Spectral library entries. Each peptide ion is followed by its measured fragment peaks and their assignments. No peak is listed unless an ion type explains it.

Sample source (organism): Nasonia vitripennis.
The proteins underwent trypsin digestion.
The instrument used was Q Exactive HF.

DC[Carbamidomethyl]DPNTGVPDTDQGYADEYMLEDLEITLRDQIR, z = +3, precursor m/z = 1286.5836
• 276.064 → 2 [b2];
• 295.139 → 2 [internal PNT-H2O];
• 313.150 → 8 [internal PNT];
• 370.170 → 4 [internal PNTG];
• 391.090 → 5 [b3];
• 416.260 → 8 [y3];
• 428.174 → 2 [internal DPNT];
• 469.241 → 9 [internal PNTGV];
• 602.188 → 2 [b5];
• 628.866 → 2 [y10++];
• 703.238 → 5 [b6];
• 742.243 → 3 [b7-H2O];
• 743.235 → 4 [b7-NH3];
• 760.254 → 9 [b7];
• 841.313 → 10 [b8-H2O];
• 842.300 → 19 [b8-NH3];
• 859.323 → 28 [b8];
• 954.491 → 2 [y15++];
• 1019.017 → 7 [y16++];
• 1076.522 → 2 [y17++];
• 1112.040 → 2 [y18++];
• 1156.541 → 2 [y30+++];
• 1222.097 → 4 [y20++];
• 1256.730 → 8 [y10];
• 1277.613 → 6 [y21-NH3++];
• 1343.629 → 3 [y22++];
• 1371.744 → 2 [y11];
• 1394.154 → 12 [y23++];
• 1451.665 → 3 [y24++];
• 1491.193 → 4 [y25-H2O++];
• 1500.193 → 100 [y25++];
• 1549.728 → 4 [y26++];
• 1578.234 → 12 [y27++];
• 1628.752 → 4 [y28++];
• 1734.297 → 2 [y30++];
• 2037.031 → 3 [y16]
Certainty: 0.90

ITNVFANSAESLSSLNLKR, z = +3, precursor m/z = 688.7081
• 173.128 → 26 [internal SL-CO];
• 175.119 → 41 [y1];
• 186.123 → 53 [internal NV-CO];
• 187.144 → 54 [a2];
• 197.128 → 23 [b2-H2O];
• 201.123 → 30 [internal SL];
• 214.118 → 38 [internal NV];
• 215.139 → 41 [b2];
• 216.097 → 37 [internal TN];
• 311.172 → 39 [b3-H2O];
• 315.167 → 26 [internal TNV];
• 329.181 → 43 [b3];
• 361.187 → 14 [internal NVF];
• 530.337 → 14 [y4];
• 652.862 → 25 [y12++];
• 709.881 → 39 [y13++];
• 730.468 → 28 [y6];
• 745.402 → 60 [y14++];
• 810.436 → 35 [y15-NH3++];
• 817.491 → 74 [y7];
• 818.935 → 100 [y15++];
• 868.460 → 30 [y16++];
• 916.973 → 21 [y17-NH3++];
• 925.488 → 37 [y17++];
• 1017.610 → 66 [y9];
• 1146.658 → 52 [y10];
• 1217.683 → 28 [y11];
• 1304.722 → 24 [y12];
• 1418.752 → 23 [y13];
• 1489.789 → 15 [y14]
Certainty: 0.99

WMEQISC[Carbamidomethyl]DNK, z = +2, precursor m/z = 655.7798
• 101.071 → 15 [Imm-Q];
• 102.055 → 16 [Imm-E];
• 104.053 → 11 [Imm-M];
• 129.102 → 100 [y1-H2O];
• 130.086 → 22 [y1-NH3];
• 133.043 → 11 [Imm-C(cam)];
• 147.113 → 39 [y1];
• 159.091 → 72 [Imm-W];
• 261.155 → 31 [y2];
• 290.132 → 55 [a2];
• 318.127 → 23 [b2];
• 389.149 → 10 [internal MEQ];
• 447.169 → 15 [b3];
• 536.209 → 16 [y4];
• 623.242 → 60 [y5];
• 736.328 → 33 [y6];
• 847.361 → 20 [y7-NH3];
• 864.389 → 21 [y7];
• 975.414 → 14 [y8-H2O];
• 993.429 → 68 [y8];
• 1124.473 → 33 [y9]
Certainty: 0.99

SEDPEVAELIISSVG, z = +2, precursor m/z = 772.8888
• 175.106 → 48 [y2];
• 189.086 → 28 [a2];
• 217.081 → 43 [b2];
• 262.138 → 12 [y3];
• 314.169 → 16 [internal AEL];
• 326.170 → 39 [internal PEV];
• 332.108 → 44 [b3];
• 342.129 → 13 [internal EDP];
• 349.172 → 17 [y4];
• 397.209 → 16 [internal PEVA];
• 427.251 → 22 [internal AELI];
• 441.197 → 12 [internal DPEV];
• 462.255 → 14 [y5];
• 526.247 → 16 [internal PEVAE];
• 558.202 → 13 [b5];
• 657.270 → 58 [b6];
• 728.307 → 21 [b7];
• 857.350 → 53 [b8];
• 888.509 → 13 [y9];
• 970.435 → 100 [b9];
• 1065.500 → 20 [b10-H2O];
• 1083.518 → 70 [b10]
Certainty: 0.99

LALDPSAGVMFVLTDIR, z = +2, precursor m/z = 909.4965
• 157.133 → 29 [a2];
• 175.119 → 26 [y1];
• 185.091 → 9 [internal PS];
• 185.128 → 62 [b2];
• 185.164 → 14 [internal VL-CO];
• 197.128 → 17 [internal LT-H2O];
• 201.122 → 11 [internal LD-CO];
• 213.158 → 7 [internal VL];
• 215.138 → 14 [internal LT];
• 228.133 → 14 [internal AGV];
• 229.118 → 11 [internal LD];
• 238.117 → 11 [internal PSA-H2O];
• 256.129 → 7 [internal PSA];
• 288.202 → 60 [y2];
• 296.196 → 47 [internal VLT-H2O];
• 298.210 → 9 [b3];
• 300.154 → 16 [internal ALD];
• 313.149 → 5 [internal PSAG];
• 314.205 → 10 [internal VLT];
• 412.216 → 11 [internal PSAGV];
• 413.239 → 28 [b4];
• 504.272 → 10 [y4];
• 543.254 → 5 [internal PSAGVM];
• 617.361 → 19 [y5];
• 703.379 → 26 [y13++];
• 716.434 → 15 [y6];
• 863.499 → 29 [y7];
• 994.537 → 56 [y8];
• 1093.612 → 14 [y9];
• 1150.629 → 57 [y10];
• 1221.665 → 23 [y11];
• 1308.689 → 17 [y12];
• 1405.748 → 100 [y13];
• 1520.767 → 18 [y14]
Certainty: 0.99

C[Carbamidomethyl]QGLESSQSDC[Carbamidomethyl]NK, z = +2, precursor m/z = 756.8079
• 129.102 → 19 [y1-H2O];
• 133.043 → 26 [a1];
• 289.096 → 60 [b2];
• 346.116 → 99 [b3];
• 421.182 → 20 [y3];
• 588.249 → 16 [b5];
• 623.247 → 18 [y5];
• 838.331 → 25 [y7];
• 925.367 → 68 [y8];
• 1054.415 → 79 [y9];
• 1224.523 → 100 [y11]
Certainty: 0.99